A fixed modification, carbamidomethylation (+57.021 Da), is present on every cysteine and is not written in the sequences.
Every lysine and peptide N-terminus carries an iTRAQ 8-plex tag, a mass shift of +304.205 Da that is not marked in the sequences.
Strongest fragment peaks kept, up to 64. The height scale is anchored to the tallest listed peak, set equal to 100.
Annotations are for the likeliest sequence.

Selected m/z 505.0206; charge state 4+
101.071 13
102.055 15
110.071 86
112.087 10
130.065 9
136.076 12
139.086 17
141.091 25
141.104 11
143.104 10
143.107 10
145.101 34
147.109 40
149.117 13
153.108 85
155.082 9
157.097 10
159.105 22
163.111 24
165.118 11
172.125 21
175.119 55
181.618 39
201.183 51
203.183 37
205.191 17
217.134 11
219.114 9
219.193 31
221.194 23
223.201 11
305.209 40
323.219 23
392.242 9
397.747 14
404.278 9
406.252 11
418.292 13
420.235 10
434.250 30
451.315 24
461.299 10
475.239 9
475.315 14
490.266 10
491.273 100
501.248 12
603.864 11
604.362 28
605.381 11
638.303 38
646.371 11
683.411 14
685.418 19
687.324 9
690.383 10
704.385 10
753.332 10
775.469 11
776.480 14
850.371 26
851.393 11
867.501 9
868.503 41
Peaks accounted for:
- y3, 501.248
- y4, 638.303
- y5, 753.332
- y6, 850.371
- b1, 434.250
- b2, 491.273
- b7 2+, 690.383
- a1, 406.252
- imm E, 102.055
- imm H, 110.071
- imm R-NH3, 112.087
- imm Y, 136.076
- cleaved tag, 305.209
Possible sequences: {"EGPFKPDHYRY": "very high, 98%"}
Mods: only the fixed ones; Formula: C80[13C]14H137N23[15N]2O24; Calculated mass: 2016.0679 Da; Intensity explained: 29%; Bonds covered: 6 of 10; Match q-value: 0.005; Observed mass: 2016.053 Da; Order taken from the database: P3-K5, Y9-Y11

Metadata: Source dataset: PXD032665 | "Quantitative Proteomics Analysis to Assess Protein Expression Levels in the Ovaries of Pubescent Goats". Derived from Capra hircus. Conditions of this sample: strain: Anhui white goat; material: ovary; itraq mix: prepubertal and pubertal ovaries. Enzyme: trypsin. MS/MS acquired on Q Exactive HF.